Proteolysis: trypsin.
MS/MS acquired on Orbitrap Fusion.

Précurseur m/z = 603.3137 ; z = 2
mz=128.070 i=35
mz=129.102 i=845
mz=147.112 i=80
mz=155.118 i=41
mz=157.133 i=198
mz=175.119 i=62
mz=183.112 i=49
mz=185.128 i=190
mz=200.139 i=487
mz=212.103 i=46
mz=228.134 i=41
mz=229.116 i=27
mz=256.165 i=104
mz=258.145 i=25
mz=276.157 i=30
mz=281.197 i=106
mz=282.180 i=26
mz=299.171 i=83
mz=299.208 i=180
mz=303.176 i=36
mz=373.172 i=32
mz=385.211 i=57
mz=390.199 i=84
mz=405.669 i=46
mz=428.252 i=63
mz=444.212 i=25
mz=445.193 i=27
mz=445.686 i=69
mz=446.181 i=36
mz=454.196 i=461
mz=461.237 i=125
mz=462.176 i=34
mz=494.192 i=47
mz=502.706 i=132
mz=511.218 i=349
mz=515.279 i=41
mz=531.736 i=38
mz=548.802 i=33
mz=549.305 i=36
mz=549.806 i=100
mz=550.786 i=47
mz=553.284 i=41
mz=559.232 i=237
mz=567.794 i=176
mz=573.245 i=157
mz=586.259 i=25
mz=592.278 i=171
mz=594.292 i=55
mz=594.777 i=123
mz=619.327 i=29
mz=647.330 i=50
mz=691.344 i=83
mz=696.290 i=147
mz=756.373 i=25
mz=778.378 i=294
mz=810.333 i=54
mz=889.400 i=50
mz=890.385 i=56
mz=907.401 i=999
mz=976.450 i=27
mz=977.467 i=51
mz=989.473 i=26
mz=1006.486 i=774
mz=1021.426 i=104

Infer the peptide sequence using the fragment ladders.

The precursor at m/z 603.3137 with charge 2+ has a neutral mass of 1204.613 Da.

y series (read from the C-terminus; start 19.018, water plus a proton):
y1 147.112: +128.094 = K
y2 276.157: +129.045 = E
y3 390.199: +114.042 = N
y4 461.237: +71.038 = A
y5 592.278: +131.041 = M
y6 691.344: +99.066 = V
y7 778.378: +87.034 = S
y9 1006.486: +228.108 = possibly D + L/I, or E + V, or M + P
Gap from the last y ion to MH+: 199.13 = possibly A + K

The b-ion series, read from the N-terminus, with a start of 1.007 (one proton):
b2 200.139: +199.132 = possibly A + K
b3 299.208: +99.069 = V
b4 428.252: +129.044 = E
b5 515.279: +87.027 = S

Sequence with mass gaps: {199.132}VESVMANEK.

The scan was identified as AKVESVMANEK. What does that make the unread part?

The gap of 199.132 is AK, calculated 199.132.
The whole peptide comes to 1204.612 Da, against 1204.613 measured.

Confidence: 99%
Explained peaks:
129.10: y1-H2O
147.11: y1
183.11: b2-NH3
200.14: b2
229.12: int(VE)
258.15: b5^2
276.16: y2
281.20: b3-H2O
282.18: b3-NH3
299.21: b3
373.17: y3-NH3
390.20: y3
428.25: b4
444.21: y4-NH3
461.24: y4
515.28: b5
567.79: y10^2
592.28: y5
691.34: y6
778.38: y7
889.40: y8-H2O
890.39: y8-NH3
989.47: y9-NH3
1006.49: y9